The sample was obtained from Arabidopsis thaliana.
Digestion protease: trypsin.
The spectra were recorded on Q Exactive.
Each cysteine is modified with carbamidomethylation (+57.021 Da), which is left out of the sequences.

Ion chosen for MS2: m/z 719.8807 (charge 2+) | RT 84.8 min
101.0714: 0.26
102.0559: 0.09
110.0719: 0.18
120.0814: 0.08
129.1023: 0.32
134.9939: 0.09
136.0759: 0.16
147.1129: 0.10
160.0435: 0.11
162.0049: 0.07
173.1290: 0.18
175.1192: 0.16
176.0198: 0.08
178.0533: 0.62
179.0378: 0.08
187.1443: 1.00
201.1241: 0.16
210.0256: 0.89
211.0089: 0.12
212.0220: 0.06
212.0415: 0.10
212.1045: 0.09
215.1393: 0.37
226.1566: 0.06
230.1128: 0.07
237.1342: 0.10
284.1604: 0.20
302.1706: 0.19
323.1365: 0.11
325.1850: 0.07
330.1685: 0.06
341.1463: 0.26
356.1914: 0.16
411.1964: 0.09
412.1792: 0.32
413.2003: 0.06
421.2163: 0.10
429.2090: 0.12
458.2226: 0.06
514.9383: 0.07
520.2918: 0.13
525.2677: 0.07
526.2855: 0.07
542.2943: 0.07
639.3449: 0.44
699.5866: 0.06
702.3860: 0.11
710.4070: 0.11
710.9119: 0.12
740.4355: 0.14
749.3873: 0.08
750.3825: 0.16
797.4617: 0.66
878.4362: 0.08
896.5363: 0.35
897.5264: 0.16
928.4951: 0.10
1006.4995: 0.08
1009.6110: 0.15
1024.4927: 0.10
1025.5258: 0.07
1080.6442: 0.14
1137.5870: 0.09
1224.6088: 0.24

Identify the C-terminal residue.
T = threonine.

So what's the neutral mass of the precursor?
1437.747 Da, found by subtracting 1.00728 from the m/z and multiplying the difference by 2.

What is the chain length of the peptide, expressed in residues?
The peptide is 13 residues long.

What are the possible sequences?
TISLEQQPSVHVT (confidence 0.99)

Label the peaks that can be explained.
{"imm Q": 101.0714, "y1-H2O": 102.0559, "imm H": 110.0719, "a2": 187.1443, "y2-H2O": 201.1241, "b2": 215.1393, "b3-H2O": 284.1604, "b3": 302.1706, "y3": 356.1914, "internal PSVH": 421.2163, "internal SLEQ": 458.2226, "b5-H2O": 526.2855, "y5": 542.2943, "y6": 639.3449, "y7-H2O": 749.3873, "y7-NH3": 750.3825, "y8-NH3": 878.4362, "y9-H2O": 1006.4995, "y9": 1024.4927, "y10": 1137.5870, "y11": 1224.6088}

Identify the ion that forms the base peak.
m/z: 187.1443 | Ion: a2 | Description: the first 2 residues (TI), charge 1+, minus CO